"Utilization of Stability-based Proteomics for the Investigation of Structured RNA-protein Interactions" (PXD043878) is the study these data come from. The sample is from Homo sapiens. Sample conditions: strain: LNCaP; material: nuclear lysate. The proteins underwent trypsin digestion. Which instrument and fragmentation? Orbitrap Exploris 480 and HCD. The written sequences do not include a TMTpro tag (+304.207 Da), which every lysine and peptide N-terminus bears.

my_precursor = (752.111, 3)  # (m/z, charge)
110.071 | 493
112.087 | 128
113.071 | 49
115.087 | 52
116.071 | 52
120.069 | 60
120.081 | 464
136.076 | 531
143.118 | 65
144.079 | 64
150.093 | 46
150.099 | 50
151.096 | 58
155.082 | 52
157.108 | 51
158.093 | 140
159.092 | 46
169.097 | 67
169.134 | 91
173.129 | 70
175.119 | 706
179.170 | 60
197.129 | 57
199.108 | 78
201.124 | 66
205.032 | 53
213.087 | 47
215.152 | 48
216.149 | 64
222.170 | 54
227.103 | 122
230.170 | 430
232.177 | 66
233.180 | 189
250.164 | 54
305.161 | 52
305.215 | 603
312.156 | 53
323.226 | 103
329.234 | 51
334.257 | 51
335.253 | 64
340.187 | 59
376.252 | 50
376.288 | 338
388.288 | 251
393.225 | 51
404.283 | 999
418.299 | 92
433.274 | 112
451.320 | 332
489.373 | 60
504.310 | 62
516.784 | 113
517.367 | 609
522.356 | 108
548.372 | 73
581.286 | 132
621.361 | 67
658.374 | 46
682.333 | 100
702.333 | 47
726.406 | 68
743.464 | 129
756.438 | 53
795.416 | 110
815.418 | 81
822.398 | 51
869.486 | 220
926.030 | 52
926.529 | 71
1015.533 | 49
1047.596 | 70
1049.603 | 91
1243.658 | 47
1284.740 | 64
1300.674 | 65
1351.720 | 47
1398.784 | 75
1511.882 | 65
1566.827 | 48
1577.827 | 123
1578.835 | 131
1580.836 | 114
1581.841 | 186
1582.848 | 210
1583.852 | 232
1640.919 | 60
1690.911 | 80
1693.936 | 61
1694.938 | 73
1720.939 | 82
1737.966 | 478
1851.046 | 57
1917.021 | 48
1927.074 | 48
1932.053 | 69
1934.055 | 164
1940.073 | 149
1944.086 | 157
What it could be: {"VIPELNGKLTGMAFR": "99%"}
Mods: only the fixed ones
Elemental formula: C90[13C]14H174N22[15N]4O26S
Monoisotopic mass: 2253.3164 Da
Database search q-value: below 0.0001
Order not fixed by the main ion series: G7-K8, G11-M12, A13-F14
Ion assignments: 404.283 [b1]; 175.119 [y1]; 517.367 [b2]; 305.215 [intact tag]; 1737.966 [y13]; 120.081 [immonium F]; 376.288 [a1]; 869.486 [y13^2]; 158.093 [y1-NH3]; 581.286 [y5]; 743.464 [b4]; 112.087 [immonium R-NH3]; 795.416 [y7]; 682.333 [y6]; 1720.939 [y13-NH3]; 1398.784 [y10]; 926.529 [y14^2+i]; 1511.882 [y11]; 1284.740 [y9]; 489.373 [a2]; 1640.919 [y12]; 340.187 [int IPE]; 1851.046 [y14]; 756.438 [y11^2]; 305.161 [y2-NH3]; 926.030 [y14^2]; 157.108 [y1-H2O]; 393.225 [y3]